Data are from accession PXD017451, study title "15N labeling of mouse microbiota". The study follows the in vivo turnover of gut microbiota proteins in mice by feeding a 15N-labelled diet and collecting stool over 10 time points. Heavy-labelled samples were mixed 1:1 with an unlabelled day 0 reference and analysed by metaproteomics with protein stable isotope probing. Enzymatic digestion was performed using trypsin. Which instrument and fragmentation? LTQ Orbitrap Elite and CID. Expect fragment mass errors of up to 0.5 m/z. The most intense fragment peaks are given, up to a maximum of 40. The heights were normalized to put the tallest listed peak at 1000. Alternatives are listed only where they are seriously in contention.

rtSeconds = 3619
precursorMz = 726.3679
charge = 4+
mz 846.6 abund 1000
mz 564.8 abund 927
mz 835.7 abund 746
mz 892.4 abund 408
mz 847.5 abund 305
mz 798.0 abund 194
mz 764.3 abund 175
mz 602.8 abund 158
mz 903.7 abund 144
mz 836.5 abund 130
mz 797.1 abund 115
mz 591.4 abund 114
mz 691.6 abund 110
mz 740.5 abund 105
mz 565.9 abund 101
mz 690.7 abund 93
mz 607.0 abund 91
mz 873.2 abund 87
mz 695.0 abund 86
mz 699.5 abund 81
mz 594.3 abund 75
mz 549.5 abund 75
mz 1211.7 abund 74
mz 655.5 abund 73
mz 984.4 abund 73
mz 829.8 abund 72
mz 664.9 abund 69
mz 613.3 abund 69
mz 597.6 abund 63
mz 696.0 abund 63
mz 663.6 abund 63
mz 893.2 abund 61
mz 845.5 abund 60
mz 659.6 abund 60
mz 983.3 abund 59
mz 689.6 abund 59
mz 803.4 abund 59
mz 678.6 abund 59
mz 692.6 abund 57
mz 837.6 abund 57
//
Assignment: DLGIDVDKQLNPN[+0.9840]GGAIALGHPVGASGC[+57.0215]R, strong
Formula: C122H200N38O42S
Mass error: +0.8 ppm
Matched intensity: 68%
Bond coverage: 11 of 28
Measured neutral mass: 2901.442 Da
Residues whose order the peaks leave open: D1-L2, D5-V6, D7-Q9, G14-I17, A18-H21, P22-R29
Ions assigned:
m/z 549.5: b10^2
m/z 564.8: y18^3
m/z 591.4: y12^2
m/z 602.8: y19^3
m/z 613.3: b6
m/z 740.5: y16^2
m/z 764.3: y23^3
m/z 798.0: y17^2
m/z 803.4: y8
m/z 835.7: y25^3
m/z 846.6: y18^2
m/z 873.2: y26^3
m/z 892.4: y27^3
m/z 903.7: y19^2
m/z 984.4: b9
m/z 1211.7: b11